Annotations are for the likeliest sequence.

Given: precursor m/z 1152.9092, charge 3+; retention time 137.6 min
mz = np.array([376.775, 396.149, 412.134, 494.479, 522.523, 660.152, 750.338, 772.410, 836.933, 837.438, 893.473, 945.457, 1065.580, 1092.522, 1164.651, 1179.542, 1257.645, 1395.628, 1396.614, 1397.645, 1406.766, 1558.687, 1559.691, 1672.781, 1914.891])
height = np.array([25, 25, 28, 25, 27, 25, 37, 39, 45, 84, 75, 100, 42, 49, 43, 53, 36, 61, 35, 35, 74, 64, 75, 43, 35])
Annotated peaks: 396.149 = int. EHE; 772.410 = b14++; 836.933 = b15++; 837.438 = b15++ isotope; 893.473 = b16++; 945.457 = y9; 1065.580 = b10; 1092.522 = y10; 1164.651 = b11; 1179.542 = y11; 1395.628 = y13; 1406.766 = b13; 1558.687 = y14; 1559.691 = y14 isotope
Peptide candidates:
- AAIRDENPVVVLEHELLYSESFPVTDEAADK [0.90]
PTMs: none
Intensity explained: 70%
Cleavages seen: 11 of 30
Organism: Leishmania tarentolae
Precursor neutral mass: 3455.706 Da
Order not fixed by the main ion series: A1-V10, L12-E13, S19-E20, P23-K31

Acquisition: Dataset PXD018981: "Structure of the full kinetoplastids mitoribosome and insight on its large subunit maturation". Species listed for the study: Leishmania tarentolae and Trypanosoma cruzi cruzi. Proteins were cut into peptides with trypsin. Recorded on Q Exactive.